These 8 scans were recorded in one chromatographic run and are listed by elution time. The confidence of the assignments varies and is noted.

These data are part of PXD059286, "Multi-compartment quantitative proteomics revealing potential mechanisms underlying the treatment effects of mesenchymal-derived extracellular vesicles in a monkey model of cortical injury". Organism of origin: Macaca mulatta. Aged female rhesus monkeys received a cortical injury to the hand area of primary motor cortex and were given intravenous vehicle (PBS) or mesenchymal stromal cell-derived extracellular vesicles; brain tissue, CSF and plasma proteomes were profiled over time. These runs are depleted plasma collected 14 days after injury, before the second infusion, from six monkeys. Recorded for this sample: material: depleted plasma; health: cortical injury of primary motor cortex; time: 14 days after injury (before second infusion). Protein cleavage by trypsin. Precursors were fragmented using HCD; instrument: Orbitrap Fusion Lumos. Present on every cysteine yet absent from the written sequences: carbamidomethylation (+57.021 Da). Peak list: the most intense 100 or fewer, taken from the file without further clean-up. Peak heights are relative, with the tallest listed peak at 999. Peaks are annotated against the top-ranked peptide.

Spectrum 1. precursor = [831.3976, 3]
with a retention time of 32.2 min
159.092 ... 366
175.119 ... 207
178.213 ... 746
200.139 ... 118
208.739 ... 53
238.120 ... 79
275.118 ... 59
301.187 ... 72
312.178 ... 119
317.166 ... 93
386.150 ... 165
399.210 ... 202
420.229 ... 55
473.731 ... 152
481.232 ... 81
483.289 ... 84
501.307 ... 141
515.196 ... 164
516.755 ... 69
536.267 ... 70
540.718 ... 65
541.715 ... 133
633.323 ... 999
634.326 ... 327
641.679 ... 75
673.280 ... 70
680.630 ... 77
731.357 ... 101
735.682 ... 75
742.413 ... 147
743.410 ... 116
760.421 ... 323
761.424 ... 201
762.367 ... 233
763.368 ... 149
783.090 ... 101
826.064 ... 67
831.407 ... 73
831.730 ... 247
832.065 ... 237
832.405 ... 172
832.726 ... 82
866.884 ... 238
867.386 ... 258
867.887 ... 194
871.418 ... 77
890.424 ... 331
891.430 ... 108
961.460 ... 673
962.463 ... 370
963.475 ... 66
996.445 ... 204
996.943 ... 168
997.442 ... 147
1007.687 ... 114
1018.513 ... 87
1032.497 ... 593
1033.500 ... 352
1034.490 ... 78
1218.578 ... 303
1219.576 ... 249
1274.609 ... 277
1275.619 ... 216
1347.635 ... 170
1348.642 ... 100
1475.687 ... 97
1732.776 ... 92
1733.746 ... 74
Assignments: 175.119 -> y1 +R, 312.178 -> y2 +H, 399.210 -> y3 +S, 536.267 -> y4 +H, 633.323 -> y5 +P, 317.166 -> y5^2+, 762.367 -> y6 +E, 890.424 -> y7 +Q, 961.460 -> y8 +A, 481.232 -> y8^2+, 1032.497 -> y9 +A, 516.755 -> y9^2+, 1218.578 -> y10 +W, 1347.635 -> y11 +E, 1475.687 -> y12 +Q, 1732.776 -> y14 +PC, 866.884 -> y14^2+, 996.445 -> y17^2+ +TGT, 200.139 -> b2 +KA, 301.187 -> b3 +T, 501.307 -> b5 +TV, 760.421 -> b8 +TGT, 1274.609 -> b12, 483.289 -> b5-H2O, 742.413 -> b8-H2O, 386.150 -> internal PCQ, 515.196 -> internal PCQE, 159.092 -> W immonium, 634.326 -> y5 isotope, 743.410 -> b8-H2O isotope, 761.424 -> b8 isotope, 763.368 -> y6 isotope, 867.386 -> y14^2+ isotope, 867.887 -> y14^2+ 2nd isotope, 891.430 -> y7 isotope, 962.463 -> y8 isotope, 996.943 -> y17^2+ isotope, 997.442 -> y17^2+ 2nd isotope, 1033.500 -> y9 isotope, 1219.576 -> y10 isotope, 1275.619 -> b12 isotope, 1348.642 -> y11 isotope
Ranked matches:
- KATTVTGTPCQEWAAQEPHSHR (confidence 99%)
Protein's organism: Macaca mulatta

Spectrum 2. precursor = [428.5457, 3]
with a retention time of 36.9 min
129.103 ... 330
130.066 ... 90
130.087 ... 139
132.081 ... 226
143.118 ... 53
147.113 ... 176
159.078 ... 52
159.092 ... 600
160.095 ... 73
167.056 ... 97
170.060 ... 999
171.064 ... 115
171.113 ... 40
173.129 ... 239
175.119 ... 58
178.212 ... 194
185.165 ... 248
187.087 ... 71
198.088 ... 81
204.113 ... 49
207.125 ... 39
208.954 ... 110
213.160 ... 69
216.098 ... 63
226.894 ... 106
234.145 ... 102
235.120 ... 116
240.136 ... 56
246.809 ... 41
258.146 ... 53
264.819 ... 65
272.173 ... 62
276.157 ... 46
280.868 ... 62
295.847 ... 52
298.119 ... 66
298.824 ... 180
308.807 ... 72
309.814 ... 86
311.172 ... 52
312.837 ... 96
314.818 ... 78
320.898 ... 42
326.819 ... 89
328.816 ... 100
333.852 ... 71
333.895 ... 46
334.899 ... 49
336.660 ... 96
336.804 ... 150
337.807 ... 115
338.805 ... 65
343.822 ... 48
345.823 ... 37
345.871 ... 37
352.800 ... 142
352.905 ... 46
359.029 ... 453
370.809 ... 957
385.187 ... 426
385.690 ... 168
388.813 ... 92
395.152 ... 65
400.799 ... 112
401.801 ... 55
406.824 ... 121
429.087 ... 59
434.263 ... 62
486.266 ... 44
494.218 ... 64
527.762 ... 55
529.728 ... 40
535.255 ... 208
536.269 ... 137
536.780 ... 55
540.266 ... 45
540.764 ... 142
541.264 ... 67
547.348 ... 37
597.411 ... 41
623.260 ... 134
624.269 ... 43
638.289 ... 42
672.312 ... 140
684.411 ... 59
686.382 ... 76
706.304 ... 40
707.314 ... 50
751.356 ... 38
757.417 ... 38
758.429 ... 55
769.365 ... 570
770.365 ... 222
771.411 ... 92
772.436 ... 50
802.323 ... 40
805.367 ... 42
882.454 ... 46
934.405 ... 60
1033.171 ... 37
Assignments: 147.113 -> y1 +K, 276.157 -> y2 +E, 535.255 -> y4 +CV, 672.312 -> y5 +H, 336.660 -> y5^2+, 769.365 -> y6 +P, 385.187 -> y6^2+, 882.454 -> y7 +I, 129.103 -> y1-H2O, 130.087 -> y1-NH3, 258.146 -> y2-H2O, 130.066 -> y2-NH3^2+, 751.356 -> y6-H2O, 540.266 -> y9-H2O^2+, 540.764 -> y9-NH3^2+, 298.119 -> b2-NH3, 395.152 -> internal PHC, 494.218 -> internal PHCV, 623.260 -> internal PHCVE, 159.092 -> W immonium, 160.095 -> W immonium isotope, 385.690 -> y6^2+ isotope, 541.264 -> y9-NH3^2+ isotope, 624.269 -> internal PHCVE isotope, 770.365 -> y6 isotope
Ranked matches:
- WQSIPHCVEK (confidence 99%)
Protein's organism: Macaca mulatta

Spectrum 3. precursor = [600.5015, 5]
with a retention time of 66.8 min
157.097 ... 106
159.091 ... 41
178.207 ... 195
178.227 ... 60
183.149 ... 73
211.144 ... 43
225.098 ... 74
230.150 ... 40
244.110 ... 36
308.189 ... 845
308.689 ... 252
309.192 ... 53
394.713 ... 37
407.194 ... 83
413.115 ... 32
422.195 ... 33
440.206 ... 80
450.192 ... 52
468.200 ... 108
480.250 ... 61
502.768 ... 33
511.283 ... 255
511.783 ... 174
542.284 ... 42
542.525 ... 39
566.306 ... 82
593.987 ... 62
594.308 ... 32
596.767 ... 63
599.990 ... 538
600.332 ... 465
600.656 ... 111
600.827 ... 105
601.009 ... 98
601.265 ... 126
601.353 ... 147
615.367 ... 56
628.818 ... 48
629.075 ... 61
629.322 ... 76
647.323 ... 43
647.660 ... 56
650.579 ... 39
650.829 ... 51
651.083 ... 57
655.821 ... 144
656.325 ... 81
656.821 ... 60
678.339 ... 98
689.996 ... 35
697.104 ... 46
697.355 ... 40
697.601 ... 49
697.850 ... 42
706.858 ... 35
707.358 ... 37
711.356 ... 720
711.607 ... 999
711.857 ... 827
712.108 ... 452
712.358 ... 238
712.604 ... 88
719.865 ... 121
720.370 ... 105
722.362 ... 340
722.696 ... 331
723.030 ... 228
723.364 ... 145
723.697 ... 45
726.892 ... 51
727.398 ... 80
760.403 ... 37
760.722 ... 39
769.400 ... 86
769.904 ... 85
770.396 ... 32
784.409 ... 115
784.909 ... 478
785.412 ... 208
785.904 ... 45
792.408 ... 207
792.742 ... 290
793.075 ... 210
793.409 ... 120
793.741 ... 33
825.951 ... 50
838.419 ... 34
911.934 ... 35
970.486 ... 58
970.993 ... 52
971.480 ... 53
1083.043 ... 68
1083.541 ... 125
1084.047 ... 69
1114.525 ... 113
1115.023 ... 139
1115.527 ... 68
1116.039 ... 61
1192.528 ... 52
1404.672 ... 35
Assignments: 615.367 -> y5, 308.189 -> y5^2+, 511.283 -> y9^2+, 655.821 -> y11^2+ +CE, 719.865 -> y12^2+ +K, 480.250 -> y12^3+, 769.400 -> y13^2+ +V, 825.951 -> y14^2+ +I, 593.987 -> y15^3+ +E, 970.486 -> y16^2+ +C, 647.323 -> y16^3+, 689.996 -> y17^3+ +Q, 1083.043 -> y18^2+ +P, 722.362 -> y18^3+, 792.408 -> y20^3+ +PL, 157.097 -> b2 +GV, 502.768 -> y9-NH3^2+, 711.356 -> y12-NH3^2+, 760.403 -> y13-H2O^2+, 407.194 -> internal PPPD, 468.200 -> internal GWSH, 159.091 -> W immonium, 308.689 -> y5^2+ isotope, 309.192 -> y5^2+ 2nd isotope, 511.783 -> y9^2+ isotope, 647.660 -> y16^3+ isotope, 656.325 -> y11^2+ isotope, 656.821 -> y11^2+ 2nd isotope, 711.857 -> y12-NH3^2+ isotope, 712.358 -> y12-NH3^2+ 2nd isotope, 720.370 -> y12^2+ isotope, 722.696 -> y18^3+ isotope, 723.030 -> y18^3+ 2nd isotope, 723.364 -> y18^3+ 3rd isotope, 769.904 -> y13^2+ isotope, 792.742 -> y20^3+ isotope, 793.075 -> y20^3+ 2nd isotope, 793.409 -> y20^3+ 3rd isotope, 970.993 -> y16^2+ isotope, 1083.541 -> y18^2+ isotope, 1084.047 -> y18^2+ 2nd isotope
Ranked matches:
- GVGWSHPLPQCEIVKCEPPPDIRNGR (confidence 99%)

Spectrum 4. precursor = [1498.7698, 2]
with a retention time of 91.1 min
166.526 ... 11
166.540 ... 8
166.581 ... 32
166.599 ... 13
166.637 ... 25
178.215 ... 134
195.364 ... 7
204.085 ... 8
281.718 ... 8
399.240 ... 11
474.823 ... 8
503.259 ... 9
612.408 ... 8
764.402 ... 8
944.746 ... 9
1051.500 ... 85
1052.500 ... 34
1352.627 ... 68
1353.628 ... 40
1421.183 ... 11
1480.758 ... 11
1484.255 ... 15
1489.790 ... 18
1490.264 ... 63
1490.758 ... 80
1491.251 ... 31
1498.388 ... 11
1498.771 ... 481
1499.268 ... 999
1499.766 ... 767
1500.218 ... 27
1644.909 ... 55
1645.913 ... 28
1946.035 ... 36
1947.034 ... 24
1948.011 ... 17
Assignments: 503.259 -> y5, 1051.500 -> y10, 1352.627 -> y13 +SVD, 399.240 -> b3 +RLE, 1644.909 -> b15, 1946.035 -> b18 +SVD, 1490.264 -> precursor-NH3^2+, 1498.771 -> precursor^2+, 1052.500 -> y10 isotope, 1353.628 -> y13 isotope, 1490.758 -> precursor-NH3^2+ isotope, 1491.251 -> precursor-NH3^2+ 2nd isotope, 1499.268 -> precursor^2+ isotope, 1499.766 -> precursor^2+ 2nd isotope, 1645.913 -> b15 isotope, 1947.034 -> b18 isotope
Ranked matches:
- RLEKEVGSPHGIILDSVDAAFVCPGSSR (confidence 60%)
- other (confidence 40%)

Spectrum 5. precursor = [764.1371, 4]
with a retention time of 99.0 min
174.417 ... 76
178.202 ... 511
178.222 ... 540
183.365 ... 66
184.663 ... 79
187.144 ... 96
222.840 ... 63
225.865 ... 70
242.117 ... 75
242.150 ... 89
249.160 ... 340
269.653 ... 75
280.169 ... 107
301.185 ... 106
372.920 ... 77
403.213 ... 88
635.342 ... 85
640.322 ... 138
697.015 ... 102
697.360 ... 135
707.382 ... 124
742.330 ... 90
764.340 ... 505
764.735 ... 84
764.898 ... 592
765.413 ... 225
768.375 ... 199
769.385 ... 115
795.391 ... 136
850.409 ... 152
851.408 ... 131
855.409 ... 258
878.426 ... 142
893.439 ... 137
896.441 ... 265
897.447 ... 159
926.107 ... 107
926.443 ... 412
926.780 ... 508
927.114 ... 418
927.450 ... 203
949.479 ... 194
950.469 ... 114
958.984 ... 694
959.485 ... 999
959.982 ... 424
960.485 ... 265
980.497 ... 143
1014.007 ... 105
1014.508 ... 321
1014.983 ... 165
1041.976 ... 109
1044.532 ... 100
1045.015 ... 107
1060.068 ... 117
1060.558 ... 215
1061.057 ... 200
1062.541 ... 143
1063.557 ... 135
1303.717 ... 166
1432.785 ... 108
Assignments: 850.409 -> y7, 949.479 -> y8 +V, 1062.541 -> y9 +L, 1303.717 -> y11 +QL, 958.984 -> y16^2+, 242.117 -> b2 +[Acetyl]-AQ, 635.342 -> b6, 795.391 -> b7 +C, 896.441 -> b8 +T, 1044.532 -> y9-H2O, 707.382 -> y12-H2O^2+, 950.469 -> y16-NH3^2+, 1014.007 -> y17-H2O^2+, 1014.508 -> y17-NH3^2+, 878.426 -> b8-H2O, 851.408 -> y7 isotope, 897.447 -> b8 isotope, 959.485 -> y16^2+ isotope, 959.982 -> y16^2+ 2nd isotope, 960.485 -> y16^2+ 3rd isotope
Ranked matches:
- [Acetyl]-AQKPPACTLQPECVQQLLVCSQEAKK (confidence 90%)

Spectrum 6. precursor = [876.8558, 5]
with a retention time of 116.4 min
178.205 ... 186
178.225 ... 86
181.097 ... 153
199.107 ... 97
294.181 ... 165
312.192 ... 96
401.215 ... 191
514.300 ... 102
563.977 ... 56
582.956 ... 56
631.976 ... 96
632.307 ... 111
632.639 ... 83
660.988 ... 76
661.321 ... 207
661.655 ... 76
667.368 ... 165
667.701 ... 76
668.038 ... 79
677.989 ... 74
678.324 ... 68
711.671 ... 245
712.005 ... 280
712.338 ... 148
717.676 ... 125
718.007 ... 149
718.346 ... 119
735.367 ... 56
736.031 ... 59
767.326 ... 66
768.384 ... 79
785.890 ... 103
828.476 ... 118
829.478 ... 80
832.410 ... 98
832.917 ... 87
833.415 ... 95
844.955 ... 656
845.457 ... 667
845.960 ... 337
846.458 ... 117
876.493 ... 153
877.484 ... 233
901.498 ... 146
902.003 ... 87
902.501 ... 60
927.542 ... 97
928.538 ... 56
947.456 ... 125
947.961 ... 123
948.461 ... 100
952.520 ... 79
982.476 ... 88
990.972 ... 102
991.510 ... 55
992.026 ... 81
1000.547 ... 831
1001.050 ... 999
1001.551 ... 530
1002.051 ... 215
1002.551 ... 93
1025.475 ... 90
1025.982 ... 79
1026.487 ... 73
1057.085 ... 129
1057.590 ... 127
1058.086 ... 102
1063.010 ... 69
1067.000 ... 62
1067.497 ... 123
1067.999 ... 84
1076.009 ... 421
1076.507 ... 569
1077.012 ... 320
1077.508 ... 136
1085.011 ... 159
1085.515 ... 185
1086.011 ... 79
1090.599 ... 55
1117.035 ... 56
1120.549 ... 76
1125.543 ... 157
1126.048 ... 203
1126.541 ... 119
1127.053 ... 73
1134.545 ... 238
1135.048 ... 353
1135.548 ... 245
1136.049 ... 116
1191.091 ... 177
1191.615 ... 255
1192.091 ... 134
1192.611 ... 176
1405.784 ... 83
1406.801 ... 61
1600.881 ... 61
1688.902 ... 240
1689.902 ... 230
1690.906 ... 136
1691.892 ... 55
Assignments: 401.215 -> y3 +PER, 514.300 -> y4 +I, 828.476 -> y6 +WK, 927.542 -> y7 +V, 1090.599 -> y8 +Y, 1405.784 -> y11 +TLT, 1688.902 -> y14 +PGE, 844.955 -> y14^2+, 901.498 -> y15^2+ +L, 1000.547 -> y17^2+ +PT, 667.368 -> y17^3+, 1057.085 -> y18^2+ +I, 768.384 -> b14^2+, 832.410 -> b15^2+ +Q, 947.456 -> b17^2+ +TE, 631.976 -> b17^3+, 990.972 -> b18^2+ +S, 660.988 -> b18^3+, 1085.011 -> b20^2+ +ST, 1134.545 -> b21^2+ +V, 1191.091 -> b22^2+ +I, 992.026 -> y17-NH3^2+, 1025.475 -> b19-H2O^2+, 1076.009 -> b20-H2O^2+, 1125.543 -> b21-H2O^2+, 181.097 -> internal PT-H2O, 199.107 -> internal PT, 294.181 -> internal IPT-H2O, 312.192 -> internal IPT, 632.307 -> b17^3+ isotope, 632.639 -> b17^3+ 2nd isotope, 667.701 -> y17^3+ isotope, 668.038 -> y17^3+ 2nd isotope, 829.478 -> y6 isotope, 832.917 -> b15^2+ isotope, 833.415 -> b15^2+ 2nd isotope, 845.457 -> y14^2+ isotope, 845.960 -> y14^2+ 2nd isotope, 846.458 -> y14^2+ 3rd isotope, 902.003 -> y15^2+ isotope, 902.501 -> y15^2+ 2nd isotope, 928.538 -> y7 isotope, 947.961 -> b17^2+ isotope, 948.461 -> b17^2+ 2nd isotope, 1001.050 -> y17^2+ isotope, 1001.551 -> y17^2+ 2nd isotope, 1002.051 -> y17^2+ 3rd isotope, 1025.982 -> b19-H2O^2+ isotope, 1026.487 -> b19-H2O^2+ 2nd isotope, 1057.590 -> y18^2+ isotope, 1058.086 -> y18^2+ 2nd isotope, 1076.507 -> b20-H2O^2+ isotope, 1077.012 -> b20-H2O^2+ 2nd isotope, 1077.508 -> b20-H2O^2+ 3rd isotope, 1085.515 -> b20^2+ isotope, 1086.011 -> b20^2+ 2nd isotope, 1126.048 -> b21-H2O^2+ isotope, 1126.541 -> b21-H2O^2+ 2nd isotope, 1127.053 -> b21-H2O^2+ 3rd isotope, 1135.048 -> b21^2+ isotope, 1135.548 -> b21^2+ 2nd isotope, 1136.049 -> b21^2+ 3rd isotope, 1689.902 -> y14 isotope, 1690.906 -> y14 2nd isotope
Ranked matches:
- NMATRPYSIHAHGVQTESSTVIPTLPGETLTYVWKIPER (confidence 99%)

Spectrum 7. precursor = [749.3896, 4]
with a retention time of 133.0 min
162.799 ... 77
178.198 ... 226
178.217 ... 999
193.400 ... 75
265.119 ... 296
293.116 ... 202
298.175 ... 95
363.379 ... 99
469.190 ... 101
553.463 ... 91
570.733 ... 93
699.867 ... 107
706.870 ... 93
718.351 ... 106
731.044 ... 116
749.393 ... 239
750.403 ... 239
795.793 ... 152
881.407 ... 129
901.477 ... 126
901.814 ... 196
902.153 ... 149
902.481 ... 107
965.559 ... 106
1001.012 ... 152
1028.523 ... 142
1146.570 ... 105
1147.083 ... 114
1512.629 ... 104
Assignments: 718.351 -> y6, 881.407 -> y7 +Y, 731.044 -> y18^3+, 1146.570 -> y19^2+ +T, 901.477 -> y23^3+, 293.116 -> b2 +YE, 1001.012 -> b17^2+, 265.119 -> a2, 901.814 -> y23^3+ isotope, 902.153 -> y23^3+ 2nd isotope, 902.481 -> y23^3+ 3rd isotope
Ranked matches:
- YEALILTHDASIRFLQEIYNTNNQK (confidence 90%)

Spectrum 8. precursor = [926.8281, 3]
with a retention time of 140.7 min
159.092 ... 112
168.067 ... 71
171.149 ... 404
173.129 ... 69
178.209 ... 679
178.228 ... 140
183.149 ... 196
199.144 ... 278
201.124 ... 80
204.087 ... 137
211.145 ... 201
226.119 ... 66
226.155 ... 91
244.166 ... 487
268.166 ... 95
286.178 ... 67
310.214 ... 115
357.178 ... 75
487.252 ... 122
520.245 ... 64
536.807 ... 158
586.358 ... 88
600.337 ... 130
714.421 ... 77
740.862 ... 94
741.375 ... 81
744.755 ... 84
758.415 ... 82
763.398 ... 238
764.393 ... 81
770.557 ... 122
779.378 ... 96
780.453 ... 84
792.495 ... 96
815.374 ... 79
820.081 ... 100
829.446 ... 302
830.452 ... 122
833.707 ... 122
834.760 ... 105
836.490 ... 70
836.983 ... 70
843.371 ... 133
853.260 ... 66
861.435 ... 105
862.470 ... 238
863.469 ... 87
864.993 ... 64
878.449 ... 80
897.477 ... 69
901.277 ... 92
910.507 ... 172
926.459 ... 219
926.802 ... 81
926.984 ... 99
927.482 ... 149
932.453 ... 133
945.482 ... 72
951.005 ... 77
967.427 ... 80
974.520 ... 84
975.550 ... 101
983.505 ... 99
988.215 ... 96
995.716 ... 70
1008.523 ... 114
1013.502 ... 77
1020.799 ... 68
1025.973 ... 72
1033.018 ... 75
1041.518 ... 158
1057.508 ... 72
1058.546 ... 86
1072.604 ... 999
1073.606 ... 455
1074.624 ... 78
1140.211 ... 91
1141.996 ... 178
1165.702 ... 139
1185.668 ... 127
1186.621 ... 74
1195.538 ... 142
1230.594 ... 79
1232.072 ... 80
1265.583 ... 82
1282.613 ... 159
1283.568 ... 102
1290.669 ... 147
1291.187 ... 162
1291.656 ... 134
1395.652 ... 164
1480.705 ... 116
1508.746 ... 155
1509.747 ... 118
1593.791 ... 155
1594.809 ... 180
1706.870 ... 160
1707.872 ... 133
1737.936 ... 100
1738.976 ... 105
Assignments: 244.166 -> y2 +PK, 487.252 -> y4 +QD, 600.337 -> y5 +I, 763.398 -> y6 +Y, 862.470 -> y7 +V, 975.550 -> y8 +L, 1072.604 -> y9 +P, 536.807 -> y9^2+, 714.421 -> y12^2+ +ELI, 1290.669 -> y22^2+, 199.144 -> b2 +VV, 286.178 -> b3 +S, 1480.705 -> b13, 740.862 -> b13^2+, 1593.791 -> b14 +L, 1706.870 -> b15 +I, 226.155 -> y2-H2O, 268.166 -> b3-H2O, 171.149 -> a2, 310.214 -> internal PLV, 357.178 -> internal NEL, 586.358 -> internal PLVYI, 863.469 -> y7 isotope, 1073.606 -> y9 isotope, 1707.872 -> b15 isotope
Ranked matches:
- VVSLDENFHPVNELIPLVYIQDPK (confidence 99%)